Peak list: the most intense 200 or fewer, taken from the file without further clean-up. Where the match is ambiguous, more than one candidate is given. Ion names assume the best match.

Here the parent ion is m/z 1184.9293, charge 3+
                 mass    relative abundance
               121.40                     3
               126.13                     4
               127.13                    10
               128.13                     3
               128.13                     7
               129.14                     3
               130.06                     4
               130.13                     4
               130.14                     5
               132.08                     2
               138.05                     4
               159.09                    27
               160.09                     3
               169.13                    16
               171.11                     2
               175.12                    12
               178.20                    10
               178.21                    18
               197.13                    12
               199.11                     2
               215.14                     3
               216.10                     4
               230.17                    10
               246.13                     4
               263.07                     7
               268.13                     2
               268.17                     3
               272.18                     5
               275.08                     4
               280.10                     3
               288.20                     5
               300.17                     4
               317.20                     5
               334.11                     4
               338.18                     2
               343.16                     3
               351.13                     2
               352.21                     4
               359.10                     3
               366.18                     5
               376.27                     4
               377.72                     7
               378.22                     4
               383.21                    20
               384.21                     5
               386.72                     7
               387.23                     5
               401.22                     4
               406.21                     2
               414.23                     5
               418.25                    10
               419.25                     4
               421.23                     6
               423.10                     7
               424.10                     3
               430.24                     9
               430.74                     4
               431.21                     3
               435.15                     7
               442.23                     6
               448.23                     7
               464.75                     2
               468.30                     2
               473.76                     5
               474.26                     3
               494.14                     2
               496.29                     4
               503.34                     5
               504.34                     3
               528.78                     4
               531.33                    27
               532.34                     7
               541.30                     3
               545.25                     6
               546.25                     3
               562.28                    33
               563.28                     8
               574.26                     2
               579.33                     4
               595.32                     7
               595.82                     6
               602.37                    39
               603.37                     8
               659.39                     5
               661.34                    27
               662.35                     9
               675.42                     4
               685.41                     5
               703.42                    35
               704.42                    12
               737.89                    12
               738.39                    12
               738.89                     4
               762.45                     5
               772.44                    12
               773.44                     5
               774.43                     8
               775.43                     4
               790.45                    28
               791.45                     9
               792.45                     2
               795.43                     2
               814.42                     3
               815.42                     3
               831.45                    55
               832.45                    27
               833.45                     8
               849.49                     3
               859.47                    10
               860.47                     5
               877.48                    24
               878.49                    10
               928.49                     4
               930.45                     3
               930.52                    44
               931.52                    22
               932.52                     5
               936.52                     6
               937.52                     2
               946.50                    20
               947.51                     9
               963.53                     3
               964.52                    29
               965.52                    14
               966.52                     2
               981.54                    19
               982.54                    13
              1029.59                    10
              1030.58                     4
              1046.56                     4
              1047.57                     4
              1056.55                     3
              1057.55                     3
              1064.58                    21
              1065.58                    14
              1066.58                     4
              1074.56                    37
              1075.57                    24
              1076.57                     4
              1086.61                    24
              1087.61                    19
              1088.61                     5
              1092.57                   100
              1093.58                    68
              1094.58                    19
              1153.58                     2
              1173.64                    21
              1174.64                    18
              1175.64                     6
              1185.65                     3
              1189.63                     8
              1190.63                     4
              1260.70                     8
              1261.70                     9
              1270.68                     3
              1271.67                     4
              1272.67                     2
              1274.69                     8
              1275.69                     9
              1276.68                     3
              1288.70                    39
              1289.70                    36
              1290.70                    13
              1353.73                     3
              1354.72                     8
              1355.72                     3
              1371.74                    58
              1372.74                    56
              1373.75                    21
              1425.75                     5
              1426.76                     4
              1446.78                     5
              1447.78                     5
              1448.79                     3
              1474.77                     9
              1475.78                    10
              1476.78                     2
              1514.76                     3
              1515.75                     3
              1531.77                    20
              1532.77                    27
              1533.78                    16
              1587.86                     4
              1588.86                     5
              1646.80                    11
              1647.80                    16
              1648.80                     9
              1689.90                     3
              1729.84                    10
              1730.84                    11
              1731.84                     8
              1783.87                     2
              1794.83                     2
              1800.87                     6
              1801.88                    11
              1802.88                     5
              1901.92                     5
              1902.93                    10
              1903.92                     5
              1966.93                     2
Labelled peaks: 175.12 (y1), 288.20 (y2), 448.23 (y3), 562.28 (y4), 661.34 (y5), 774.43 (y6), 831.45 (y7), 930.52 (y8), 1029.59 (y9), 1086.61 (y10), 1173.64 (y11), 1274.69 (y12), 1371.74 (y13), 1531.77 (y14), 1646.80 (y15), 317.20 (b1), 418.25 (b2), 531.33 (b3), 602.37 (b4), 703.42 (b5), 790.45 (b6), 877.48 (b7), 964.52 (b8), 1092.57 (b9), 1189.63 (b10), 1288.70 (b11), 1474.77 (b12), 1587.86 (b13), 431.21 (y3-NH3), 545.25 (y4-NH3), 814.42 (y7-NH3), 1353.73 (y13-H2O), 1354.72 (y13-NH3), 1729.84 (y16-CH4SO), 1800.87 (y17-CH4SO), 1901.92 (y18-CH4SO), 685.41 (b5-H2O), 772.44 (b6-H2O), 859.47 (b7-H2O), 946.50 (b8-H2O), 1074.56 (b9-H2O), 1270.68 (b11-H2O), 1271.67 (b11-NH3), 503.34 (a3), 675.42 (a5), 762.45 (a6), 849.49 (a7), 936.52 (a8), 1064.58 (a9), 1260.70 (a11), 1446.78 (a12), 169.13 (int. PV-CO), 171.11 (int. GL), 197.13 (int. PV), 199.11 (int. PT), 215.14 (int. TL), 216.10 (int. SQ), 263.07 (int. M(ox)D), 272.18 (int. WL-CO), 275.08 (int. NC(cam)), 300.17 (int. WL), 334.11 (int. AM(ox)D), 343.16 (int. PTSG), 383.21 (int. PVW), 387.23 (int. TLAT), 401.22 (int. WLT), 423.10 (int. M(ox)DC(cam)), 435.15 (int. TAM(ox)D), 442.23 (int. PTSGV), 494.14 (int. AM(ox)DC(cam)), 496.29 (int. PVWL), 541.30 (int. PTSGVV), 159.09 (immonium W), 230.17 (whole tag), 126.13 (reporter ion), 127.13 (reporter ion), 128.13 (reporter ion), 128.13 (reporter ion), 129.14 (reporter ion), 130.13 (reporter ion), 130.14 (reporter ion), 160.09 (immonium W 13C), 384.21 (int. PVW 13C), 419.25 (b2 13C), 424.10 (int. M(ox)DC(cam) 13C), 504.34 (a3 13C), 532.34 (b3 13C), 546.25 (y4-NH3 13C), 563.28 (y4 13C), 603.37 (b4 13C), 662.35 (y5 13C), 704.42 (b5 13C), 773.44 (b6-H2O 13C), 775.43 (y6 13C), 791.45 (b6 13C), 792.45 (b6 13C2), 832.45 (y7 13C), 833.45 (y7 13C2), 860.47 (b7-H2O 13C), 878.49 (b7 13C), 931.52 (y8 13C), 932.52 (y8 13C2), 937.52 (a8 13C), 947.51 (b8-H2O 13C), 965.52 (b8 13C), 966.52 (b8 13C2), 1030.58 (y9 13C), 1065.58 (a9 13C), 1066.58 (a9 13C2), 1075.57 (b9-H2O 13C), 1076.57 (b9-H2O 13C2), 1087.61 (y10 13C), 1088.61 (y10 13C2), 1093.58 (b9 13C), 1094.58 (b9 13C2), 1174.64 (y11 13C), 1175.64 (y11 13C2), 1190.63 (b10 13C), 1261.70 (a11 13C), 1272.67 (b11-NH3 13C), 1275.69 (y12 13C), 1276.68 (y12 13C2), 1289.70 (b11 13C), 1290.70 (b11 13C2), 1355.72 (y13-NH3 13C), 1372.74 (y13 13C), 1373.75 (y13 13C2), 1447.78 (a12 13C), 1448.79 (a12 13C2), 1475.78 (b12 13C), 1476.78 (b12 13C2), 1532.77 (y14 13C), 1533.78 (y14 13C2), 1588.86 (b13 13C), 1647.80 (y15 13C), 1648.80 (y15 13C2), 1730.84 (y16-CH4SO 13C), 1731.84 (y16-CH4SO 13C2), 1801.88 (y17-CH4SO 13C), 1802.88 (y17-CH4SO 13C2), 1902.93 (y18-CH4SO 13C), 1903.92 (y18-CH4SO 13C2)
Sequence: (tmt)-STLATSSSQPVWLTAM(ox)DC(cam)PTSGVVGLVNC(cam)LR
ID confidence: 0.99
Elemental formula: C148[13C]4H251N40[15N]O50S3
Theoretical neutral mass: 3551.7625 Da
Precursor error: +1.0 ppm
Intensity explained: 86%
Bonds covered: 28 of 30
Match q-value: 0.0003
From protein: Fatty acid synthase (Fasn, P19096)
Residues: 1424-1454
Measured neutral mass: 3551.766 Da

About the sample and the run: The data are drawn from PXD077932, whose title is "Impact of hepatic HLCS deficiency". Source species: Mus musculus. Recorded for this sample: run type: fraction series; material: liver; genotype: Hlcs floxed; time: 24 h fasted; tmt mix: eGFP-injected control and iCre-injected Hlcs liver knockout; fraction: 9. Proteolytic enzyme: trypsin. Spectra from Orbitrap Fusion Lumos, fragmentation method HCD.